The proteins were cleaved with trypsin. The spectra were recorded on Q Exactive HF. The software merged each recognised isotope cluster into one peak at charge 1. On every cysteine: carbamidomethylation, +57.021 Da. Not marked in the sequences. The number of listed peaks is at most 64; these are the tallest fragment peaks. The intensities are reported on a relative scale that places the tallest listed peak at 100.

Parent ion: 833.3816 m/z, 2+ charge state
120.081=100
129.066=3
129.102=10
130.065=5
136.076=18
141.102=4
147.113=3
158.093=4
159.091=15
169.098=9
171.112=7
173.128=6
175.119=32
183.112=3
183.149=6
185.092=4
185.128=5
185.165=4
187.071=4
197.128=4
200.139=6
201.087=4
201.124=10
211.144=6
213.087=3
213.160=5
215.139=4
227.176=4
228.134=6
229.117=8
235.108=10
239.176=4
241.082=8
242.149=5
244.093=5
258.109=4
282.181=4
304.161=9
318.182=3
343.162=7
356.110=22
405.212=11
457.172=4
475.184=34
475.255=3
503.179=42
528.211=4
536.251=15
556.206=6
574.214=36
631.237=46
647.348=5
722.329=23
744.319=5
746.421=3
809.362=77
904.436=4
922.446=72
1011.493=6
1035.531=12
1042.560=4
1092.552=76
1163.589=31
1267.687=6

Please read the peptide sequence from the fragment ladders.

A precursor at m/z 833.3816 with charge 2+ means a neutral mass of 1664.749 Da.

y ladder, read from the C-terminal end, beginning with water plus a proton (19.018):
y1 175.119: +156.101 = R
y2 304.161: +129.042 = E
y3 405.212: +101.051 = T
y4 536.251: +131.039 = M
y5 722.329: +186.078 = W
y6 809.362: +87.033 = S
y7 922.446: +113.084 = L/I
y8 1035.531: +113.085 = L/I
y9 1092.552: +57.021 = G
y10 1163.589: +71.037 = A
Step from the final y ion to the whole peptide (MH+): 502.17 = a stretch that the mass alone does not identify

The b series goes from the N-terminus, and its starting value is a proton (1.007):
b? 241.082: +240.075 = a stretch that the mass alone does not identify
b? 356.110: +115.028 = D
b? 503.179: +147.069 = F
b? 574.214: +71.035 = A
b? 631.237: +57.023 = G
b? 744.319: +113.082 = L/I

What the steps support is [240.075 Da]DFAGLLSWMTER; they leave the rest open. Leu and Ile weigh the same, so both are written L.

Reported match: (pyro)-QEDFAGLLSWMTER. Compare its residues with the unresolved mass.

240.075: (pyro)-QE, 240.075 by calculation
Peptide mass: 1664.750 Da (calculated).

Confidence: high, 99%
Assignments:
y1	175.119
y2	304.161
y3	405.212
y4	536.251
y5	722.329
y6	809.362
y7	922.446
y8	1035.531
y9	1092.552
y10	1163.589
b2	241.082
b3	356.110
b4	503.179
b5	574.214
b6	631.237
b7	744.319
y1-NH3	158.093
y7-H2O	904.436
b5-H2O	556.206
a2	213.087
a4	475.184
internal AG	129.066
internal GL	171.112
internal LS-CO	173.128
internal LS-H2O	183.112
internal LS	201.124
internal LL	227.176
internal AGL	242.149
F immonium	120.081
W immonium	159.091